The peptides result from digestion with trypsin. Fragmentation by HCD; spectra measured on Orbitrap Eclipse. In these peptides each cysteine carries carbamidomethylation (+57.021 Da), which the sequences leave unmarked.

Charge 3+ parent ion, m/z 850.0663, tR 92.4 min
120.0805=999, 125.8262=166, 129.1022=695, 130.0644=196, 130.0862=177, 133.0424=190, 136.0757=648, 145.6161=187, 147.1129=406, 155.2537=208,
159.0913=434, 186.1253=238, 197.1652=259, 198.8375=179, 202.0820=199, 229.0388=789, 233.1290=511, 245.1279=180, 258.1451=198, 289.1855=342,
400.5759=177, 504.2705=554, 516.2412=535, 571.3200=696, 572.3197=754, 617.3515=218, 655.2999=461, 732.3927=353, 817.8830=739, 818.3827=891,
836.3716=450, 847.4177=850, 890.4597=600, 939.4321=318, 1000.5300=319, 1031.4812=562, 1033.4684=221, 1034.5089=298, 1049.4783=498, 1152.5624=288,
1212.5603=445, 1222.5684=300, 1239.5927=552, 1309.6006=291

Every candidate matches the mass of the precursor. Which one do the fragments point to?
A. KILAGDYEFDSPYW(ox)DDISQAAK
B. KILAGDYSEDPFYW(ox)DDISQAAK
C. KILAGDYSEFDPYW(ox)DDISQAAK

Answer: A

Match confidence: very likely
Explained peaks: immonium F 120.0805; y8 847.4177; y1-H2O 129.1022; immonium Y 136.0757; b8 890.4597; y9-H2O 1031.4812; y5 504.2705; b11 1239.5927; y9-H2O 2+ 516.2412; y9 1049.4783; y11 2+ 655.2999; y10 1212.5603; immonium W 159.0913; y1 147.1129; y7 732.3927; y3 289.1855; b11-NH3 1222.5684; y11 1309.6006; b10 1152.5624; y6 617.3515; y1-NH3 130.0862